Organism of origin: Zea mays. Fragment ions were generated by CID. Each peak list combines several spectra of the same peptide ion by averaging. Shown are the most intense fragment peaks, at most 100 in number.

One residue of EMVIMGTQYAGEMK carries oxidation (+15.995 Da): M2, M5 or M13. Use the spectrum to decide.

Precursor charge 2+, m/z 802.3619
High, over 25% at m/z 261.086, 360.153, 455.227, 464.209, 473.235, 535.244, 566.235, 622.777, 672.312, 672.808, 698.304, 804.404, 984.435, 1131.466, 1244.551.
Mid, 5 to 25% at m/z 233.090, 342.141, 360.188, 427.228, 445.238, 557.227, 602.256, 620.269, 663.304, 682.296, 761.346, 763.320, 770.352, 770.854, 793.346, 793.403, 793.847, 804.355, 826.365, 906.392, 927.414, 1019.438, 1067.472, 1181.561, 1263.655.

A modification at M5 accounts for b3 at 360.153, y11²⁺ at 622.777 and y10 at 1131.466, whereas one at M2 does not. A modification at M5 accounts for y4 at 464.209, y5 at 535.244 and y9 at 984.435, whereas one at M13 does not. EMVIM[Oxidation]GTQYAGEMK, with M5 as the site.

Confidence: 99%
Matched peaks:
y4: 464.209
y5: 535.244
y6: 698.304
y7: 826.365
y8: 927.414
y9: 984.435
y10: 1131.466
y10²⁺: 566.235
y11: 1244.551
y11²⁺: 622.777
y12²⁺: 672.312
b2: 261.086
b3: 360.153
b4: 473.235
b5: 620.269
b8: 906.392
y10-CH4SO: 1067.472
y10-H2O²⁺: 557.227
y12-H2O²⁺: 663.304
b3-H2O: 342.141
b4-H2O: 455.227
b5-H2O: 602.256
a2: 233.090
a4: 445.238
precursor-CH4SO²⁺: 770.352
precursor-H2O²⁺: 793.346
precursor-NH3²⁺: 793.847
internal VIM[Oxidation]: 360.188
y12²⁺+i: 672.808
precursor-CH4SO²⁺+i: 770.854